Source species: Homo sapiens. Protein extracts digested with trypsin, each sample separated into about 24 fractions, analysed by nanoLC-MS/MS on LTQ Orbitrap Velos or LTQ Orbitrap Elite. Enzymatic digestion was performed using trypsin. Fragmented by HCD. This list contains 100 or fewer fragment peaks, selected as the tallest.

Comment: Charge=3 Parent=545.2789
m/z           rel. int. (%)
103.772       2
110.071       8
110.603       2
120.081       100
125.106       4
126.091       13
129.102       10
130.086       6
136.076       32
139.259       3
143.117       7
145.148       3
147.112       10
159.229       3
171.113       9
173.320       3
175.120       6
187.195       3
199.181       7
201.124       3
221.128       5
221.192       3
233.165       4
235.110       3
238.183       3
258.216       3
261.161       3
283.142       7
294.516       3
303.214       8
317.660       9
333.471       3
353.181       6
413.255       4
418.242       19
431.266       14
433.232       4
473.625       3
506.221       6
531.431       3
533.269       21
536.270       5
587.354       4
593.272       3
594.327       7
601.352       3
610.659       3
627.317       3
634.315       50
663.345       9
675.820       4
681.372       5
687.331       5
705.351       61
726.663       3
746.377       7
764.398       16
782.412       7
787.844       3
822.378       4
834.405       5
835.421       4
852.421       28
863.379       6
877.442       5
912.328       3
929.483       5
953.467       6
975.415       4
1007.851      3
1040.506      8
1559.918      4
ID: (+42.01)-KLFYSTFATDDRK
How sure: 99%
Precursor error: +0.1 ppm
Explained intensity: 74%
Bond coverage: 12 of 12
Protein match: Enoyl-CoA hydratase, mitochondrial (ECHS1, P30084)
Position in protein: 261-273
Taxon: Homo sapiens
Measured neutral mass: 1632.815 Da
Peak assignments: {"147.112": "y1", "303.214": "y2", "418.242": "y3", "533.269": "y4", "634.315": "y5", "317.660": "y5++", "705.351": "y6", "353.181": "y6++", "852.421": "y7", "953.467": "y8", "1040.506": "y9", "675.820": "y11++", "171.113": "b1", "431.266": "b3", "594.327": "b4", "681.372": "b5", "782.412": "b6", "929.483": "b7", "129.102": "y1-H2O", "130.086": "y1-NH3", "687.331": "y6-H2O", "834.405": "y7-H2O", "593.272": "y10-H2O++", "413.255": "b3-H2O", "663.345": "b5-H2O", "764.398": "b6-H2O", "143.117": "a1", "233.165": "internal LF-CO", "261.161": "internal LF", "120.081": "imm F", "136.076": "imm Y"}